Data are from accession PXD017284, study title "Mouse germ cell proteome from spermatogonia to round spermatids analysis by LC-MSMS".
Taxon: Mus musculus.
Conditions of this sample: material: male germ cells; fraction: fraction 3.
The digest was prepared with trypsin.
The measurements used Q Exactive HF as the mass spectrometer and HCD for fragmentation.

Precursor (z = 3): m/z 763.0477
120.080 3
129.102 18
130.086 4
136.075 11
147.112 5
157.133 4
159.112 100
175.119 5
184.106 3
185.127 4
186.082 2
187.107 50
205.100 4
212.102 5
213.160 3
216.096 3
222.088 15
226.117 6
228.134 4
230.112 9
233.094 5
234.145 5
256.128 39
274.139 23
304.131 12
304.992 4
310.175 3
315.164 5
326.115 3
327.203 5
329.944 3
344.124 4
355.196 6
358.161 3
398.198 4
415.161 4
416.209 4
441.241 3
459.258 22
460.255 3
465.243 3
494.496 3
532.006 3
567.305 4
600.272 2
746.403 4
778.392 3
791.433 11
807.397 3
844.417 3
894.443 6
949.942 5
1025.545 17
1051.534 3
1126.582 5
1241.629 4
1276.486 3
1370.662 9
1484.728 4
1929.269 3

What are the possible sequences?
1. SVSVQTMAIEDTPHGFKPQSK	0.99

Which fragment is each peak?
120.080 is imm F, 129.102 is y1-H2O, 130.086 is y1-NH3, 147.112 is y1, 157.133 is internal AI-CO, 159.112 is a2, 185.127 is internal AI, 187.107 is b2, 205.100 is internal TM-CO, 212.102 is internal QT-H2O, 216.096 is internal QS, 226.117 is internal PQ, 228.134 is internal VQ, 230.112 is internal QT, 233.094 is internal TM, 234.145 is y2, 256.128 is b3-H2O, 274.139 is b3, 304.131 is internal TMA, 315.164 is internal SVQ, 355.196 is b4-H2O, 358.161 is internal IED, 416.209 is internal SVQT, 441.241 is y4-H2O, 459.258 is y4, 567.305 is internal PHGFK, 791.433 is y7, 1025.545 is y9, 1126.582 is y10, 1241.629 is y11, 1370.662 is y12

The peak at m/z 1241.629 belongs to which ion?
At m/z 1241.629 the ion is y11, which denotes the last 11 residues (DTPHGFKPQSK), charge 1+.

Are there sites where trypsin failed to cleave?
The peptide contains none.